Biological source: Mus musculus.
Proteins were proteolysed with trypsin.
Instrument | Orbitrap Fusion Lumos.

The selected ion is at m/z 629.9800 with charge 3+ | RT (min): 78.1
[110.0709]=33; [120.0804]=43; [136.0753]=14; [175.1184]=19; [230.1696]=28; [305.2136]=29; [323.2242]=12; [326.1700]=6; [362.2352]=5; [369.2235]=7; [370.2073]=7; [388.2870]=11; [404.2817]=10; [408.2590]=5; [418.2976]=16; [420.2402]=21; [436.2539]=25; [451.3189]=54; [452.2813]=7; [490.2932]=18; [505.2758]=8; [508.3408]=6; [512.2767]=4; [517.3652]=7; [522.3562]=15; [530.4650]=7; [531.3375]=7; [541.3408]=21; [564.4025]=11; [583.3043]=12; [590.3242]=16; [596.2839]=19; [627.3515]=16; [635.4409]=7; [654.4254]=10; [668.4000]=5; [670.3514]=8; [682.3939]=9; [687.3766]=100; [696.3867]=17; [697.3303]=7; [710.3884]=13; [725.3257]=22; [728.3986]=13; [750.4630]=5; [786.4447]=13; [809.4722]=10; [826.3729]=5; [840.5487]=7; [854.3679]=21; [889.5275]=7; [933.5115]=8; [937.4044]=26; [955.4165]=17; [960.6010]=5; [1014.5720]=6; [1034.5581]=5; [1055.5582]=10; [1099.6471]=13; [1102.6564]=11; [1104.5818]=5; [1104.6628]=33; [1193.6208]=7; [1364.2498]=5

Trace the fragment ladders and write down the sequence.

The neutral mass calculated from the precursor m/z 629.9800 and charge 3+ is 1886.918 Da.

y series, C-terminal residue first, counted from water plus a proton (19.018):
y1 175.1184: +156.1006 = R
y ion 590.3242: +415.2058 = a gap of unknown composition
y ion 687.3766: +97.0524 = P
y ion 786.4447: +99.0681 = V
y ion 933.5115: +147.0668 = F
y ion 1034.5581: +101.0466 = T
Intact peptide (MH+) less the final y ion: 853.37 = a gap of unknown composition

b fragments, read from the N-terminus, starting with one proton (1.007):
b1 436.2539: +435.2466 = M with the terminal +304.21
b2 596.2839: +160.0300 = C(+57.02)
b3 725.3257: +129.0418 = E
b4 854.3679: +129.0422 = E
b5 955.4165: +101.0486 = T

The steps fix [TMTpro]-MC[Carbamidomethyl]EETFVP[415.2058]R, where a mass stands for residues that they leave open.

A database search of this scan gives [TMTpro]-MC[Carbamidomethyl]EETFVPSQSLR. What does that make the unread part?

Gap 415.2058 -> SQSL (415.207)
The peptide's calculated mass is 1886.919 Da.

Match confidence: confident, 99%
Ions assigned: {"120.0804": "Imm-F", "175.1184": "y1", "305.2136": "cleaved tag", "408.2590": "a1", "436.2539": "b1", "590.3242": "y5", "596.2839": "b2", "670.3514": "y6-NH3", "687.3766": "y6", "697.3303": "a3", "725.3257": "b3", "786.4447": "y7", "826.3729": "a4", "854.3679": "b4", "933.5115": "y8", "937.4044": "b5-H2O", "955.4165": "b5", "1034.5581": "y9"}